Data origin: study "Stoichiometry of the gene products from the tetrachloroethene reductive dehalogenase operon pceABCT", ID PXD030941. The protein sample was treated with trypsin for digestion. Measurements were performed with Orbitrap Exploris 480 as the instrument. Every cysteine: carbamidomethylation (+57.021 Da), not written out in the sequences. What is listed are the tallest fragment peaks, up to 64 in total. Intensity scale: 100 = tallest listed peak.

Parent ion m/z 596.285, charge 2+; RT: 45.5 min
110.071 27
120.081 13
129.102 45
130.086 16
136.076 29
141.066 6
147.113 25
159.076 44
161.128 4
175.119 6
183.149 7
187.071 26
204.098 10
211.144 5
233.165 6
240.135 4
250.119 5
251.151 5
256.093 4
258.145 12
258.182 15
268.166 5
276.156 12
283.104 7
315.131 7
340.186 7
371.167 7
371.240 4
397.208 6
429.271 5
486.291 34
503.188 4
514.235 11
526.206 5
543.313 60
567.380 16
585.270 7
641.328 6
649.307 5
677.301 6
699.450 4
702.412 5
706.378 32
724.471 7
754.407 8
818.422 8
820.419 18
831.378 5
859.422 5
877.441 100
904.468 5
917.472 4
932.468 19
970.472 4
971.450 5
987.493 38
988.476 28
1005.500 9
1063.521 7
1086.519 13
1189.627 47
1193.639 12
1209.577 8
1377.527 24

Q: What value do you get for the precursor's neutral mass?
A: With 1.00728 as the proton mass, (m/z − 1.00728) × 2 = 1190.555 Da.

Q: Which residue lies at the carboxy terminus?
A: Residue: lysine (K).

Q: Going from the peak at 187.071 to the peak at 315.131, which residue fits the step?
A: Gap: 128.060 | Match: glutamine (Q) | Residue mass: 128.059

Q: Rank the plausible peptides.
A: DAQGNYGPLEK [0.99]

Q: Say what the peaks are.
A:
mz,ion
147.113,y(1)
276.156,y(2)
486.291,y(4)
543.313,y(5)
706.378,y(6)
820.419,y(7)
877.441,y(8)
1005.500,y(9)
187.071,b(2)
315.131,b(3)
129.102,y(1)-18
130.086,y(1)-17
258.145,y(2)-18
859.422,y(8)-18
987.493,y(9)-18
988.476,y(9)-17
159.076,a(2)
183.149,internal PL-28
211.144,internal PL
268.166,internal GPL
340.186,internal PLE
371.167,internal AQGN
397.208,internal GPLE
136.076,immonium Y

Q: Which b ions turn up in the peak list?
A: b2 and b3.